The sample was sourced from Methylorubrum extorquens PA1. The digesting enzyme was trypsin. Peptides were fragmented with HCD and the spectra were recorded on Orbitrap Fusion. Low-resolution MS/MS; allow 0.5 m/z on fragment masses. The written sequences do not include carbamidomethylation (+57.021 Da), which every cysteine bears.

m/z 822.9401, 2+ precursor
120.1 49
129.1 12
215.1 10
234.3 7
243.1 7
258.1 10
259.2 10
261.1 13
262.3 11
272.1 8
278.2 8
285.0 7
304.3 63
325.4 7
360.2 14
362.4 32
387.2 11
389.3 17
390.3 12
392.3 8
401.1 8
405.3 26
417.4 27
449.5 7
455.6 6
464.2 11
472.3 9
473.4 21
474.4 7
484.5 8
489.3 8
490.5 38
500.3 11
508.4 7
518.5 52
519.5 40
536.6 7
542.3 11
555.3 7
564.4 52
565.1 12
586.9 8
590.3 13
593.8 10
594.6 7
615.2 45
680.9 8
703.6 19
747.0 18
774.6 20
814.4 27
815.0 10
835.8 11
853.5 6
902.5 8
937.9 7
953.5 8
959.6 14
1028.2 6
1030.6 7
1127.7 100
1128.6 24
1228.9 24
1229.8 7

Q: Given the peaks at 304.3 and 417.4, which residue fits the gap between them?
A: A gap of 113.1 fits leucine or isoleucine (L/I), residue mass 113.1.

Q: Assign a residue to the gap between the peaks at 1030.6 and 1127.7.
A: Between the peaks lies a gap of 97.1, matching proline (P), for which the residue mass is 97.1.

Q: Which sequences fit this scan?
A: GVFLTPAGQALAEQSR
P(correct): 99%
Lower-ranked matches: none

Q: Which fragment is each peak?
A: {"y11": 1127.7, "b3": 304.3, "b5": 518.5, "y11(2+)": 564.4, "F immonium": 120.1, "y12(2+) or b6": 615.2, "a5": 490.5, "b4": 417.4, "prec-H2O(2+)": 814.4, "y12": 1228.9, "y11 13C": 1128.6, "y7": 774.6, "y6": 703.6, "a4": 389.3, "y9": 959.6, "y5": 590.3, "a2": 129.1, "b5-H2O": 500.3, "y8": 902.5, "y10": 1030.6, "y12 13C": 1229.8, "b9-H2O": 853.5}

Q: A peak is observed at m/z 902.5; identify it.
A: Peak m/z 902.5 -> y8: the last 8 residues (QALAEQSR), charge 1+.

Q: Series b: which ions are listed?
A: b3, b4 and b5.

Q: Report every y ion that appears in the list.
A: y5, y6, y7, y8, y9, y10, y11 and y12.